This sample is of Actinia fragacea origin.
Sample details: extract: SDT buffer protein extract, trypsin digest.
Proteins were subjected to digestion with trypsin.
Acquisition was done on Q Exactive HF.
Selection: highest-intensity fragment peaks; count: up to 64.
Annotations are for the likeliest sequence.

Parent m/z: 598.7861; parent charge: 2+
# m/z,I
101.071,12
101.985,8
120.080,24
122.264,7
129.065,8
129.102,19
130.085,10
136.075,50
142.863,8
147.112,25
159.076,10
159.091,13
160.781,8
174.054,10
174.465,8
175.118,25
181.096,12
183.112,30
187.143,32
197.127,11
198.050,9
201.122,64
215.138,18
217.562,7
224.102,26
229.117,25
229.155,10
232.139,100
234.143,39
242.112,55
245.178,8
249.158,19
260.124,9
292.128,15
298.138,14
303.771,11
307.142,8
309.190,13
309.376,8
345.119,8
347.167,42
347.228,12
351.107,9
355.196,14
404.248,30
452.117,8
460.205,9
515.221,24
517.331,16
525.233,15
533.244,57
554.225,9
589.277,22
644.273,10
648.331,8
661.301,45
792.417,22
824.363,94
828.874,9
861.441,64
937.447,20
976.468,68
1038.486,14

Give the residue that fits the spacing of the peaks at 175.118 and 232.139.
Observed difference: 57.021. Matching residue: glycine (G). Residue mass: 57.021.

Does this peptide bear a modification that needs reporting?
Yes, the peptide bears deamidation on N8.

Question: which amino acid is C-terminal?
Arginine, written R.

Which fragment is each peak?
101.071 = imm(Q); 136.075 = imm(Y); 159.076 = b2+; 159.091 = imm(W); 175.118 = y1+; 232.139 = y2+; 242.112 = b3-H2O+; 260.124 = b3+; 347.167 = y3+; 355.196 = b4-H2O+; 533.244 = y4+; 644.273 = y5-NH3+; 661.301 = y5+; 824.363 = y6+; 937.447 = y7+; 1038.486 = y8+

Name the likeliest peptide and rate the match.
GTTLYQWN(deam)GR (99%)

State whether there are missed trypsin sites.
None were missed.

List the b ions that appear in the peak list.
b2 and b3.

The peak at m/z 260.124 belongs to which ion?
m/z 260.124 is assigned as b3+, that is, the first 3 residues (GTT), charge 1+.

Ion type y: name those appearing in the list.
y1, y2, y3, y4, y5, y6, y7 and y8.